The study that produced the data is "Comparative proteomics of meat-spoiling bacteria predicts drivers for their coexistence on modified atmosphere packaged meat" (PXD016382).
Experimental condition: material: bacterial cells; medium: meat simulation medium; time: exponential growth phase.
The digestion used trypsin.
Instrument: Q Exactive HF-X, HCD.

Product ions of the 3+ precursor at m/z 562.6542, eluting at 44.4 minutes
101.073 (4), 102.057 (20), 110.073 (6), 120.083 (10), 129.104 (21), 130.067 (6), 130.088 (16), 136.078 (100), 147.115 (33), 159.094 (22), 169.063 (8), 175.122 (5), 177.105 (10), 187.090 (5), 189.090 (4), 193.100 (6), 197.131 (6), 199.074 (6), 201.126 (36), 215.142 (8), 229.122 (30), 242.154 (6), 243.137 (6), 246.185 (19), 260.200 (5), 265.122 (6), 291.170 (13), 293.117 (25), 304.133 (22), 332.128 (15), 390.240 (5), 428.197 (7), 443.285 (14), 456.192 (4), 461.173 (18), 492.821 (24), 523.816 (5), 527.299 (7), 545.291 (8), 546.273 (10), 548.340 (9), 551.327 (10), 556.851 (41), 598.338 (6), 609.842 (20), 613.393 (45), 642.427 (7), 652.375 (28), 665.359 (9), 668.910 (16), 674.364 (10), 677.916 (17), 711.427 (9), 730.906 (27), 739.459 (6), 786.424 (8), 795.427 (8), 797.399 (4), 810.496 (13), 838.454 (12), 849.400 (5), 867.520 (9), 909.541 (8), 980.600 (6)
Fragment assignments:
* 147.115 = y1
* 246.185 = y2
* 642.427 = y6
* 443.285 = y8²⁺
* 492.821 = y9²⁺
* 556.851 = y10²⁺
* 613.393 = y11²⁺
* 677.916 = y12²⁺
* 169.063 = b2
* 332.128 = b3
* 461.173 = b4
* 129.104 = y1-H2O
* 130.088 = y1-NH3
* 548.340 = y10-NH3²⁺
* 668.910 = y12-H2O²⁺
* 304.133 = a3
* 215.142 = internal EL-CO
* 242.154 = internal LQ
* 243.137 = internal EL
* 265.122 = internal YE-CO
* 293.117 = internal YE
* 101.073 = immonium Q
* 102.057 = immonium E
* 136.078 = immonium Y
Leading candidate: (pyro)-EGYELQVSRPSVIVK (likely)
Precursor neutral mass: 1684.941 Da